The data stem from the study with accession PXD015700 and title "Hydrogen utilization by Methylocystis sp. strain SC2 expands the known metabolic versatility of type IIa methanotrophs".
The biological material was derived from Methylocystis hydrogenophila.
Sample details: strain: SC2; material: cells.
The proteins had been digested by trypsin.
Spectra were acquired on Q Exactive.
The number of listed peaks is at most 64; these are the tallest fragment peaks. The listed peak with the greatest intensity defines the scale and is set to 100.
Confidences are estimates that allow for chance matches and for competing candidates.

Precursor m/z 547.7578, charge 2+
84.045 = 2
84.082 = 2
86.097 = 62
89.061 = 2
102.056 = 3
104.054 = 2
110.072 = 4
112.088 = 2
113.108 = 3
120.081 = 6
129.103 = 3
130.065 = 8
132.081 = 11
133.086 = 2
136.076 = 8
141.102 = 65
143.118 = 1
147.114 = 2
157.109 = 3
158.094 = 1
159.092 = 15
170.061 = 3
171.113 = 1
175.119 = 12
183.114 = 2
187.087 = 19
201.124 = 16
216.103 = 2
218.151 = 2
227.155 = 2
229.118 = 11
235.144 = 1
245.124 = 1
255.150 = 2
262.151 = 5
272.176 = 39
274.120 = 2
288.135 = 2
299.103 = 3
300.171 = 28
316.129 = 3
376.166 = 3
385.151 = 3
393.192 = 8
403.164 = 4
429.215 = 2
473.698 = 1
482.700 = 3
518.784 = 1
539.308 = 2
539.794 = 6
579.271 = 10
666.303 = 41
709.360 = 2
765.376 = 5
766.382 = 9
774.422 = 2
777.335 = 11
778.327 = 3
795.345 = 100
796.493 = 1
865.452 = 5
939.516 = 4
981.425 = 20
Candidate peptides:
  LWESWMSR (0.99)
Calculated monoisotopic mass: 1093.5015 Da; Precursor error: -0.4 ppm; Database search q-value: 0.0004; Observed mass: 1093.501 Da; Stretches of unproven order: none
Assignments: imm E-18 84.045, imm L/I 86.097, imm E 102.056, imm M 104.054, imm R-17 112.088, y1-18 157.109, y1-17 158.094, imm W 159.092, y1 175.119, y2-17 245.124, y2 262.151, a2 272.176, internal SW 274.120, internal WE-28 288.135, b2 300.171, internal WE 316.129, y3-17 376.166, internal WES-18 385.151, y3 393.192, internal WES 403.164, b3 429.215, y7-17(2+) 482.700, y4 579.271, y5 666.303, y6-18 777.335, y6-17 778.327, y6 795.345, y7 981.425